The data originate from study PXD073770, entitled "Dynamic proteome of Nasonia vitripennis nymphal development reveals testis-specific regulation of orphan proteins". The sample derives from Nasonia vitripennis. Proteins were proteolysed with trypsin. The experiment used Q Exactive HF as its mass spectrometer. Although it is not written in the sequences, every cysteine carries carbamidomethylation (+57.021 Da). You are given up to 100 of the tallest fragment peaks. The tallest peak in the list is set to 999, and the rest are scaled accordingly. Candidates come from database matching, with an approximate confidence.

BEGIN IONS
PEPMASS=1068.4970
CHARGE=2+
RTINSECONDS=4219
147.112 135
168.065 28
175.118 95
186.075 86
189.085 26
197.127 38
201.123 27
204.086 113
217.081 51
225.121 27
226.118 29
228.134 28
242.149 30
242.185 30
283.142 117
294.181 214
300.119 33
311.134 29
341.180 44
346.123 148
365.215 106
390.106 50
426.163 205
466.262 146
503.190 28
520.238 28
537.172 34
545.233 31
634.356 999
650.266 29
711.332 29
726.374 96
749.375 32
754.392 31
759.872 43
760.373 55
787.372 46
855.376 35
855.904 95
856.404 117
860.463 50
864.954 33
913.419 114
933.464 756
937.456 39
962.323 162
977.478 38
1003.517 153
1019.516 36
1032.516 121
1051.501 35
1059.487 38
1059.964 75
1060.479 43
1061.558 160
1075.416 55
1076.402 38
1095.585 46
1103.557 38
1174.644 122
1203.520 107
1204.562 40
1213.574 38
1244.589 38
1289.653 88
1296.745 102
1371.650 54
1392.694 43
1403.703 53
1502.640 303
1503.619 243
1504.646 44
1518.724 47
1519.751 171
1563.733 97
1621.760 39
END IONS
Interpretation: FYDFCNDLKPSDPATAFK
Match confidence: high, 90%
Chemical formula: C98H138N22O30S
Calculated mass: 2134.9670 Da
Matched intensity: 63%
Neutral mass: 2134.979 Da
Fragment matches: 147.11 = y1, 242.19 = internal LK, 283.14 = a2, 294.18 = y2, 300.12 = internal PSD, 311.13 = b2, 341.18 = internal PATA, 365.22 = y3, 390.11 = internal CND, 426.16 = b3, 466.26 = y4, 503.19 = internal CNDL, 537.17 = internal DFCN, 634.36 = y6, 749.38 = y7, 855.90 = y15++, 856.40 = y15++ 13C, 913.42 = y16++, 933.46 = y9, 962.32 = b7, 1059.49 = prec-H2O++, 1059.96 = prec-NH3++, 1061.56 = y10, 1075.42 = b8, 1174.64 = y11, 1203.52 = b9, 1289.65 = y12, 1403.70 = y13, 1502.64 = b12, 1563.73 = y14